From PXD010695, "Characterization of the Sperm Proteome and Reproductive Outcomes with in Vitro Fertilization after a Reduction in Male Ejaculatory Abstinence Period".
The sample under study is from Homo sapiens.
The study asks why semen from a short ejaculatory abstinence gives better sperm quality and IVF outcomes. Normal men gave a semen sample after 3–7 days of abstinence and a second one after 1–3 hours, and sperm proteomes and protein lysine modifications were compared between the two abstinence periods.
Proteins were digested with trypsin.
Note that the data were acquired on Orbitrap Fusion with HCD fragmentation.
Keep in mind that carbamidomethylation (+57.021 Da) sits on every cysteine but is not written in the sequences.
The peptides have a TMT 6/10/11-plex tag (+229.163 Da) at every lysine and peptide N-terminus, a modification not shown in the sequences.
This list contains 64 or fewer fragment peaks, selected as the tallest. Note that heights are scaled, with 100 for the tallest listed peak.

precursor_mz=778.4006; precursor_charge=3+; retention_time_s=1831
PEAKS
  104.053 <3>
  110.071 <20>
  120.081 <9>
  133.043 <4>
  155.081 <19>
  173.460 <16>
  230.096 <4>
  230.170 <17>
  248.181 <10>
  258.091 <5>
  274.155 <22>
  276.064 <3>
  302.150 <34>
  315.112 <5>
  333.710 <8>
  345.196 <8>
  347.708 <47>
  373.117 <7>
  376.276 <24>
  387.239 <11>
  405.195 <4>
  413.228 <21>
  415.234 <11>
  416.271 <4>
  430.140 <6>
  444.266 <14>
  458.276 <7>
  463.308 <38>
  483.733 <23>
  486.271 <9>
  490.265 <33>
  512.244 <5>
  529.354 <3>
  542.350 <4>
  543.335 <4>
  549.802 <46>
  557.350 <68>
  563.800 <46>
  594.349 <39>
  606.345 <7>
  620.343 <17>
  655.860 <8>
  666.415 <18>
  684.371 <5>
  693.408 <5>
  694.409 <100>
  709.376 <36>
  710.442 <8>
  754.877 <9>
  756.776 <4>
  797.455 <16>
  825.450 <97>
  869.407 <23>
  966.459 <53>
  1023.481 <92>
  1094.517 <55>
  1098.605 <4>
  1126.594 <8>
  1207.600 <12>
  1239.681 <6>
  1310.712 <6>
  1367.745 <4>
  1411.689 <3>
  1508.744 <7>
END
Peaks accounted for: {"y1+ +K": 376.276, "y2+ +S": 463.308, "y3+ +M": 594.349, "y4+ +D": 709.376, "y5+ +C": 869.407, "y6+ +P": 966.459, "y6++": 483.733, "y7+ +G": 1023.481, "y7++": 512.244, "y8+ +A": 1094.517, "y9+ +L": 1207.600, "y11+ +GF": 1411.689, "y12+ +P": 1508.744, "y12++": 754.877, "b1+ +D": 345.196, "b2+ +V": 444.266, "b3+ +L": 557.350, "b4+ +H": 694.409, "b4++": 347.708, "b5+ +M": 825.450, "b5++": 413.228, "b7++ +PG": 490.265, "b8+ +F": 1126.594, "b8++": 563.800, "b9+ +L": 1239.681, "b9++": 620.343, "b10+ +A": 1310.712, "b10++": 655.860, "b11+ +G": 1367.745, "b11++": 684.371, "a2+": 416.271, "a3+": 529.354, "a4+": 666.415, "a5+": 797.455, "internal-PG": 155.081, "internal-PC-CO": 230.096, "internal-PC": 258.091, "internal-CD": 276.064, "internal-PGF": 302.150, "internal-GPC": 315.112, "internal-PCD": 373.117, "internal-PGFL": 415.234, "internal-GPCD": 430.140, "internal-PGFLA": 486.271, "imm(M)": 104.053, "imm(H)": 110.071, "imm(F)": 120.081, "imm(C(cam))": 133.043, "cleaved tag": 230.170}
Putative IDs: {"DVLHMPGFLAGPCDMSK": "firm"}
Modifications: only the fixed ones
Elemental formula: C97[13C]8H167N23[15N]2O28S3
Calculated monoisotopic mass: 2332.1784 Da
Precursor mass error: +0.7 ppm
Backbone bonds with an ion: 16 of 16
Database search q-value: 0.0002
Protein match: Transmembrane protein 190 (TMEM190, Q8WZ59)
Observed mass: 2332.180 Da
Stretches of unproven order: none